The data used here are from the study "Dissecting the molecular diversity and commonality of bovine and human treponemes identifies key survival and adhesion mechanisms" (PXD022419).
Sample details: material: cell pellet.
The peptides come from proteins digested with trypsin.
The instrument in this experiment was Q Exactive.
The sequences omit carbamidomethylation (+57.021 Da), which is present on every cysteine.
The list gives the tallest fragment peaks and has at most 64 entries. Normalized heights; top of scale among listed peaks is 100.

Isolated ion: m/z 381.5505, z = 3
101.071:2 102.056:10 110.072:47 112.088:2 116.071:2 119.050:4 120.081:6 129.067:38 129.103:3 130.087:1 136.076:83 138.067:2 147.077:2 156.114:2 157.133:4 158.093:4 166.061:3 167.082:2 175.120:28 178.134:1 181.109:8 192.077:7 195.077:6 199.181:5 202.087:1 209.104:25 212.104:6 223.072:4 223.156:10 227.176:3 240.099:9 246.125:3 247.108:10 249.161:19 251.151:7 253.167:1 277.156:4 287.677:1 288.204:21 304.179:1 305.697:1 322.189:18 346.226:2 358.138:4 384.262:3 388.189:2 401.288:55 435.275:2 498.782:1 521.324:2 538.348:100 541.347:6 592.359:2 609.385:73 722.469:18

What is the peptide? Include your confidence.
EQYLAHIIR (confidence 99%)

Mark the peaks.
* 101.07 = imm. Q
* 102.06 = a1
* 110.07 = imm. H
* 112.09 = imm. R-NH3
* 136.08 = imm. Y
* 158.09 = y1-NH3
* 175.12 = y1
* 181.11 = int(AH-CO)
* 199.18 = int(II-CO)
* 209.10 = int(AH)
* 223.16 = int(HI-CO)
* 227.18 = int(II)
* 240.10 = b2-H2O
* 249.16 = int(YL-CO)
* 251.15 = int(HI)
* 277.16 = int(YL)
* 288.20 = y2
* 322.19 = int(LAH)
* 384.26 = y3-NH3
* 401.29 = y3
* 435.28 = int(LAHI)
* 498.78 = y8-NH3 2+
* 521.32 = y4-NH3
* 538.35 = y4
* 592.36 = y5-NH3
* 609.39 = y5
* 722.47 = y6

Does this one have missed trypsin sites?
None were missed.

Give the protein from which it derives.
IrrE N-terminal-like domain-containing protein (TPHV1_30112, A0A0B7GXA6, Treponema phagedenis), residues 39 to 47 (shared; other genes: 1).